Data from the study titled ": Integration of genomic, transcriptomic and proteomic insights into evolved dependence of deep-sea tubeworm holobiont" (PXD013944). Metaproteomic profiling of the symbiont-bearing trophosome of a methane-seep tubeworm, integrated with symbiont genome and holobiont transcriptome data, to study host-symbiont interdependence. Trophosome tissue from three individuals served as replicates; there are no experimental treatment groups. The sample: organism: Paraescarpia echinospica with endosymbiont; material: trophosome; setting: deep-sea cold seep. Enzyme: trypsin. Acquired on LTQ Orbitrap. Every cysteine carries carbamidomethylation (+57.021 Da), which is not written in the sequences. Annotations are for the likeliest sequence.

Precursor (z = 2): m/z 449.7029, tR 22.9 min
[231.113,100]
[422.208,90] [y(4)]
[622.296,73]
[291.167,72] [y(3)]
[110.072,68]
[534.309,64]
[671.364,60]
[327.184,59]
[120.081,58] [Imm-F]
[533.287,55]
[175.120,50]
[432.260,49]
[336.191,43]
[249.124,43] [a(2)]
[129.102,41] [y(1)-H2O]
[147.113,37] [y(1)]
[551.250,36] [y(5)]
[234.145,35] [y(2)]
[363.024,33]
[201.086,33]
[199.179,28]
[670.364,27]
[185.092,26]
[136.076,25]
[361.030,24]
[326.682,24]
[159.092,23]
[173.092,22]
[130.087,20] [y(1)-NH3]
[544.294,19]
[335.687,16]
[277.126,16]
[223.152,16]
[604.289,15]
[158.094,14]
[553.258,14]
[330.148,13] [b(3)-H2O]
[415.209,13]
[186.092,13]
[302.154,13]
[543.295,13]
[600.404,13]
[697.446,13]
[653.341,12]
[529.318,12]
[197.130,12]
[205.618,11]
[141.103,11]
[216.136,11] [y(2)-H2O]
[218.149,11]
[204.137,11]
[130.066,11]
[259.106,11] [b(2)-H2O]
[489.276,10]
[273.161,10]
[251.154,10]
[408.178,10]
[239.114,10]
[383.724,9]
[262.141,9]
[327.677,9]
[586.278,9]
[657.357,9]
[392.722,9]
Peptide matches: {"EFAEMGSK": "99%"}
Modified residues: none | Molecular formula: C38H59N9O14S | Calculated mass: 897.3902 Da | Intensity explained: 27% | Bonds covered: 5 of 7 | Precursor neutral mass: 897.391 Da